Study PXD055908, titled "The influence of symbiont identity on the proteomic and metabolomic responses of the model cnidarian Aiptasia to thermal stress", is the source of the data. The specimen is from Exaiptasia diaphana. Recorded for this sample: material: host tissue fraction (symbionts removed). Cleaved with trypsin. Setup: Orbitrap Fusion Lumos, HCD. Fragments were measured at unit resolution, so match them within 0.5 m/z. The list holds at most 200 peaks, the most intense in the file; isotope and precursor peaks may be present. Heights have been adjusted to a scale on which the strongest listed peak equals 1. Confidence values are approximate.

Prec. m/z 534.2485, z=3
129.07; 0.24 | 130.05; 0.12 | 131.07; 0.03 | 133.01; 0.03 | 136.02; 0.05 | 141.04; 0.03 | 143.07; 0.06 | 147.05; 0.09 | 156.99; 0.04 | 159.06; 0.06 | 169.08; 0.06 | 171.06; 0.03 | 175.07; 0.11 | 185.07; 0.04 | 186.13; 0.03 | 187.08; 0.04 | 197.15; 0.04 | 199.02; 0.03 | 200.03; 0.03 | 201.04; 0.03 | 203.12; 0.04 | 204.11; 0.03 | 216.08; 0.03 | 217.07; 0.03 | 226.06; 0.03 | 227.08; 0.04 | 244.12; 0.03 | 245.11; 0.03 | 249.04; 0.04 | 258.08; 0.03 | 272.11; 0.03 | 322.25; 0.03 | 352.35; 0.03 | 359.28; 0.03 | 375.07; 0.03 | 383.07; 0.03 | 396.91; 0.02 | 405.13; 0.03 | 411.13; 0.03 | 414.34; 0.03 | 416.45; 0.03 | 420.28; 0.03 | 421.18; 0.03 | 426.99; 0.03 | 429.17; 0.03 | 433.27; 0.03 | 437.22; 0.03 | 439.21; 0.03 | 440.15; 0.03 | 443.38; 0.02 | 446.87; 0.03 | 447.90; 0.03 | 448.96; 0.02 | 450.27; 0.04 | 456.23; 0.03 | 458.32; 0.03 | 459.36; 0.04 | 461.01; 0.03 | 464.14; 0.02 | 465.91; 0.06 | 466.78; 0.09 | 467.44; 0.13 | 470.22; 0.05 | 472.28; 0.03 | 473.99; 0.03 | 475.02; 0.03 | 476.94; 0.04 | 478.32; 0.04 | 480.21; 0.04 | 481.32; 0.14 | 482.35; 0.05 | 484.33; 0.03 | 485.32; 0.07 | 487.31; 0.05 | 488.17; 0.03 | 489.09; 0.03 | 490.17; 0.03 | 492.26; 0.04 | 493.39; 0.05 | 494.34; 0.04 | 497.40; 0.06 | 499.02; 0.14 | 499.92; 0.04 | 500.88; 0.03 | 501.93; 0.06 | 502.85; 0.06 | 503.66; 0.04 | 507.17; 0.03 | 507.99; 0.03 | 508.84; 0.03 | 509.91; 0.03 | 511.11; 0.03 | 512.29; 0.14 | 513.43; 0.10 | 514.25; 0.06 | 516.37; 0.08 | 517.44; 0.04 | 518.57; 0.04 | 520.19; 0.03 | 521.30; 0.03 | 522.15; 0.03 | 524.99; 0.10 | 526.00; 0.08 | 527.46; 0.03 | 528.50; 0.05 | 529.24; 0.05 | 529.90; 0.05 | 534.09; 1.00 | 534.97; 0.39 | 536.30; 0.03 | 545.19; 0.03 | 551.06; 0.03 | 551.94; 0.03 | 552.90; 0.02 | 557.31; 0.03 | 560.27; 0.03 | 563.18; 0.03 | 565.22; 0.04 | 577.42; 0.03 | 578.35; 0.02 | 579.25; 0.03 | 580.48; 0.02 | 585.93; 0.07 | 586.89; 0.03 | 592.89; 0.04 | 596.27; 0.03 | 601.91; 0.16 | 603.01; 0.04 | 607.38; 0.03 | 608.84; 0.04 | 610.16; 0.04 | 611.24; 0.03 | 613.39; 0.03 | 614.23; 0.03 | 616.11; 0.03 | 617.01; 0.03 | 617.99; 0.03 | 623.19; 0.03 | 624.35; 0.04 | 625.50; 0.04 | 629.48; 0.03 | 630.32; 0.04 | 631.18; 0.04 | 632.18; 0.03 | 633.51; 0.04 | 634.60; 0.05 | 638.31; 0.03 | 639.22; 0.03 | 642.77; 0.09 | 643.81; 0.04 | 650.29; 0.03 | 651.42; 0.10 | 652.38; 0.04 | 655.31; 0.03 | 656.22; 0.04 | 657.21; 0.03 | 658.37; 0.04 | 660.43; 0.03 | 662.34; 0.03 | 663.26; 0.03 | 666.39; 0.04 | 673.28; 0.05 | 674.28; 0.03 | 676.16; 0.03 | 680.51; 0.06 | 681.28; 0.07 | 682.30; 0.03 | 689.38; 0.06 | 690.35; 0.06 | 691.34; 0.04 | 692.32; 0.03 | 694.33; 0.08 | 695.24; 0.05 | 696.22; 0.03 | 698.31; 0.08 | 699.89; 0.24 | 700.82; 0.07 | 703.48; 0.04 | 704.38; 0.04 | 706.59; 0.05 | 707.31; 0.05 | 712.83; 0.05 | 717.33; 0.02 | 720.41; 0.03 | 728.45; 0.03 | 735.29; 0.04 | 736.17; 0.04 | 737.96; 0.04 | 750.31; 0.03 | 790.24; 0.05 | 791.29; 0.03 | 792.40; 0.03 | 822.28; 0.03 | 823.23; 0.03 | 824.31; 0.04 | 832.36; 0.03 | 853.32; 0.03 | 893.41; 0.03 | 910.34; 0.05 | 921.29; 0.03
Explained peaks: y4 450.27 | y5 565.22 | y6 694.33 | y10²⁺ 601.91 | y11²⁺ 651.42 | y12²⁺ 699.89 | b2 203.12 | b5 456.23 | y1 or a2 175.07 | y11-NH3²⁺ or y11-H2O²⁺ 642.77 | immonium Y 136.02
Ranking:
1) TTPVGC[+57.0215]YKEDTSSR: firm
Calculated monoisotopic mass: 1599.7199 Da; Share of listed intensity explained: 10%; Backbone bonds with an ion: 7 of 13; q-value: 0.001; Precursor neutral mass: 1599.724 Da